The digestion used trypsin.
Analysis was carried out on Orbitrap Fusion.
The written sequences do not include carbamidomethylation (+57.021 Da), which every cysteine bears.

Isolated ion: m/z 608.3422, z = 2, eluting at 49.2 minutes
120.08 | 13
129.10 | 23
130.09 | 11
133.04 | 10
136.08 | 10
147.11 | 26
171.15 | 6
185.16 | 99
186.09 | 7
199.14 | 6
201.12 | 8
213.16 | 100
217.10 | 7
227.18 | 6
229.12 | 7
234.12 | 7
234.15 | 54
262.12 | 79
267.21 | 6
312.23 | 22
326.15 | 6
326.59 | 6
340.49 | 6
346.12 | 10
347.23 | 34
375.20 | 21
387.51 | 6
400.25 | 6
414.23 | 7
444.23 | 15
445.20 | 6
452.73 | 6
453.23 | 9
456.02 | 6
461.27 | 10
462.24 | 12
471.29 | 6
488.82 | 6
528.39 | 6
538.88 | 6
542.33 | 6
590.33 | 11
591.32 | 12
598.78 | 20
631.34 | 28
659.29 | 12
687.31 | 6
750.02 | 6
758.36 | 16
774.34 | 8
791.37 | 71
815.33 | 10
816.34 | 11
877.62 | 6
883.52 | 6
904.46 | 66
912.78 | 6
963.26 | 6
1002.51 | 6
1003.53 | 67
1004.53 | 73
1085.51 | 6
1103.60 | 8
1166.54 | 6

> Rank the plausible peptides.
IVVLCGQEAVK (secure, 99%)

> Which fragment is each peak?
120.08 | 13 unknown
129.10 | 23 y1-H2O
130.09 | 11 y1-NH3
133.04 | 10 immonium C(cam)
136.08 | 10 unknown
147.11 | 26 y1
171.15 | 6 VV-CO internal
185.16 | 99 a2
186.09 | 7 GQ internal
199.14 | 6 VV internal
201.12 | 8 unknown
213.16 | 100 b2
217.10 | 7 unknown
227.18 | 6 unknown
229.12 | 7 unknown
234.12 | 7 unknown
234.15 | 54 unknown
262.12 | 79 unknown
267.21 | 6 unknown
312.23 | 22 b3
326.15 | 6 unknown
326.59 | 6 unknown
340.49 | 6 unknown
346.12 | 10 CGQ internal
347.23 | 34 unknown
375.20 | 21 unknown
387.51 | 6 unknown
400.25 | 6 unknown
414.23 | 7 unknown
444.23 | 15 unknown
445.20 | 6 unknown
452.73 | 6 y8 2+
453.23 | 9 unknown
456.02 | 6 unknown
461.27 | 10 unknown
462.24 | 12 unknown
471.29 | 6 unknown
488.82 | 6 unknown
528.39 | 6 unknown
538.88 | 6 unknown
542.33 | 6 unknown
590.33 | 11 unknown
591.32 | 12 unknown
598.78 | 20 unknown
631.34 | 28 y6
659.29 | 12 unknown
687.31 | 6 unknown
750.02 | 6 unknown
758.36 | 16 unknown
774.34 | 8 y7-NH3
791.37 | 71 y7
815.33 | 10 unknown
816.34 | 11 unknown
877.62 | 6 unknown
883.52 | 6 unknown
904.46 | 66 y8
912.78 | 6 unknown
963.26 | 6 unknown
1002.51 | 6 unknown
1003.53 | 67 y9
1004.53 | 73 y9 iso1
1085.51 | 6 unknown
1103.60 | 8 unknown
1166.54 | 6 unknown

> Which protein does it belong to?
Cytochrome P450 2A5 (Cyp2a5, P20852), residues 78 to 88.